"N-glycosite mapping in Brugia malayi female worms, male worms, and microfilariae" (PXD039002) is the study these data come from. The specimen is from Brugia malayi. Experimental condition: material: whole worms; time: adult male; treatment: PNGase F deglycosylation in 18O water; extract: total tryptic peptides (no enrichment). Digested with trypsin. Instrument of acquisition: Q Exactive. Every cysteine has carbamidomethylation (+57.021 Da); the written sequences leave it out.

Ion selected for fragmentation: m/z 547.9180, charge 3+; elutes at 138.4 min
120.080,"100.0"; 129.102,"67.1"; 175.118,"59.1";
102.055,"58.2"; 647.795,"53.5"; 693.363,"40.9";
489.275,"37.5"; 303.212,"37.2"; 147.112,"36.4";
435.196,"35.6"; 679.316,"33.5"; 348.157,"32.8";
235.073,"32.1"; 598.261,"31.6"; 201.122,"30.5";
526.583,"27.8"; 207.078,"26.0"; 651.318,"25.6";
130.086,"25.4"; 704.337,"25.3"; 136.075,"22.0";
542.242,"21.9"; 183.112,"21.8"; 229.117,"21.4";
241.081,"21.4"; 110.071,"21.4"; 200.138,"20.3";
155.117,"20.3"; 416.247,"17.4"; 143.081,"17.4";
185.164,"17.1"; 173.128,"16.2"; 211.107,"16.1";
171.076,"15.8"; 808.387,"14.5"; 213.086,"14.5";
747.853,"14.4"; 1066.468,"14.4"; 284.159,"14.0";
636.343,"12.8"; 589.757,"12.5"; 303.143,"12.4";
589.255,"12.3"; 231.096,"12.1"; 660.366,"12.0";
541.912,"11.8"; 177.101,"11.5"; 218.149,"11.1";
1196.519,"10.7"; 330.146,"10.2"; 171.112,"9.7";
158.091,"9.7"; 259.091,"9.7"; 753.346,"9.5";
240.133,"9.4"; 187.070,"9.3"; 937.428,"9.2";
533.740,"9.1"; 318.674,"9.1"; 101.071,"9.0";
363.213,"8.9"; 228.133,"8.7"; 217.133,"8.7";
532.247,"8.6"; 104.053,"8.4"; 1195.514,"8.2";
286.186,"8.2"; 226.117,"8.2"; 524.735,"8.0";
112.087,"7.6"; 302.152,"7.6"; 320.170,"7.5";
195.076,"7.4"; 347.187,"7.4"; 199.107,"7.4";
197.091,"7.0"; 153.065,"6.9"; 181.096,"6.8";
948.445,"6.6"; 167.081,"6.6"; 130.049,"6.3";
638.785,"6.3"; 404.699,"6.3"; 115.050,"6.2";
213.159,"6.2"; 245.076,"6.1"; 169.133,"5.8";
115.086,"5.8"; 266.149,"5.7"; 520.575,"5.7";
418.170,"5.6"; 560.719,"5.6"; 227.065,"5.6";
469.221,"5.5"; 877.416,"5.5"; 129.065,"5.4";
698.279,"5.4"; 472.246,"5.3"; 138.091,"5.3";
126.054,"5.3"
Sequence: M[+15.9949]SIVEEEDGFGEKR
Confidence in the match: 99%
Mass error: -1.8 ppm; Share of listed intensity explained: 62%; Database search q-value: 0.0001; From protein: Alpha-1,4 glucan phosphorylase (bma-pygl-1, A0A0K0JKZ9); Species: Brugia malayi; Observed mass: 1640.732 Da; Order not fixed by the main ion series: G11-E12
Annotation:
  175.118 y1
  303.212 y2
  489.275 y4
  636.343 y5
  318.674 y5 2+
  693.363 y6
  347.187 y6 2+
  808.387 y7
  404.699 y7 2+
  937.428 y8
  469.221 y8 2+
  1066.468 y9
  533.740 y9 2+
  1195.514 y10
  598.261 y10 2+
  647.795 y11 2+
  704.337 y12 2+
  747.853 y13 2+
  235.073 b2
  348.157 b3
  158.091 y1-NH3
  286.186 y2-NH3
  472.246 y4-NH3
  524.735 y9-H2O 2+
  589.255 y10-H2O 2+
  638.785 y11-H2O 2+
  171.076 b2-CH4SO
  284.159 b3-CH4SO
  330.146 b3-H2O
  207.078 a2
  526.583 precursor-CH4SO 3+
  541.912 precursor-H2O 3+
  542.242 precursor-NH3 3+
  173.128 internal SI-CO
  183.112 internal SI-H2O
  185.164 internal IV-CO
  187.070 internal GE
  201.122 internal SI
  211.107 internal VE-H2O
  213.159 internal IV
  227.065 internal ED-H2O
  229.117 internal VE
  231.096 internal EE-CO
  241.081 internal EE-H2O
  245.076 internal ED
  259.091 internal EE
  102.055 imm E
  104.053 imm M
  112.087 imm R-NH3
  120.080 imm F
  589.757 y10-H2O 2+ 13C
  1196.519 y10 13C